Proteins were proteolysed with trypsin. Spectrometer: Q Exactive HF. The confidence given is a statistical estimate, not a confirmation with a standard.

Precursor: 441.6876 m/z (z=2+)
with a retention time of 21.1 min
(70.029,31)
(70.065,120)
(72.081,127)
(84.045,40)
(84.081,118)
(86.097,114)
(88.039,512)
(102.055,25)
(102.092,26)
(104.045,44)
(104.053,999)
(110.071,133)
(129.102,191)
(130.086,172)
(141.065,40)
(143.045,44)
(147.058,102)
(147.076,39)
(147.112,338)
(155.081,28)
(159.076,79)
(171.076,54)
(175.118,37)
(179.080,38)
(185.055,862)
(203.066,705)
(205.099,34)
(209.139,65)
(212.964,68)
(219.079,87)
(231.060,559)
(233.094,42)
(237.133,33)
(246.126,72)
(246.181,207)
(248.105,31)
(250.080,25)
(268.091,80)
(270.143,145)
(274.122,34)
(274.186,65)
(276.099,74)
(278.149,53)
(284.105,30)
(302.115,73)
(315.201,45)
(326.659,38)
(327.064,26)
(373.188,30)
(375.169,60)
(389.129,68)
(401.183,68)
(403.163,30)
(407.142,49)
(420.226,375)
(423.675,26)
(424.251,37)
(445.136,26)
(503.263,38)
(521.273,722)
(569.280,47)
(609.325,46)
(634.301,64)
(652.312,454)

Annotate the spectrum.
147.112 (y1) | 246.181 (y2) | 420.226 (y3) | 521.273 (y4) | 652.312 (y5) | 326.659 (y5²⁺) | 231.060 (b2) | 129.102 (y1-H2O) | 130.086 (y1-NH3) | 503.263 (y4-H2O) | 634.301 (y5-H2O) | 375.169 (y6-H2O²⁺) | 445.136 (b4-H2O) | 88.039 (a1) | 203.066 (a2) | 205.099 (internal-MT-CO) | 233.094 (internal-MT) | 246.126 (internal-C(+71.04)V-CO) | 248.105 (internal-TC(+71.04)-CO) | 274.122 (internal-C(+71.04)V) | 276.099 (internal-TC(+71.04)) | 389.129 (internal-MTC(+71.04)-H2O) | 407.142 (internal-MTC(+71.04)) | 72.081 (Imm-V) | 84.081 (Imm-K-NH3) | 104.053 (Imm-M)

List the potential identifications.
DDMTC(+71.04)VK, probability 0.99

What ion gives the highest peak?
At m/z 104.053 the ion is Imm-M, which denotes the immonium ion of methionine.

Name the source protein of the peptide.
4-trimethylaminobutyraldehyde dehydrogenase (ALDH9A1, Q2KJH9), residues 383 to 389.